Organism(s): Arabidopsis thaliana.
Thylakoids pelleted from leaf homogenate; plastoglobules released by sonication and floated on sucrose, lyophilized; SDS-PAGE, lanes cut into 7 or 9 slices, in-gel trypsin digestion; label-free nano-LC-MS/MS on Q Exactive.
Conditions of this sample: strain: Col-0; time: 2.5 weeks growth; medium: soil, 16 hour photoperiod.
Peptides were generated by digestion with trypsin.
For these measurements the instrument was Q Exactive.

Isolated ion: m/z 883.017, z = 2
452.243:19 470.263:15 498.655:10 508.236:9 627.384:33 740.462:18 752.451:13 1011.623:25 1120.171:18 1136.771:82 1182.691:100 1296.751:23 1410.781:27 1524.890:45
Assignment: QIIDLGNTGLLPLEIR
Estimated probability: 0.90
Modifications: none
Theoretical neutral mass: 1764.0145 Da
Share of listed intensity explained: 50%
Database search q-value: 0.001
Marked peaks:
- b4, 470.263
- y5, 627.384
- y6, 740.462
- y9, 1011.623
- y11, 1182.691
- y13, 1410.781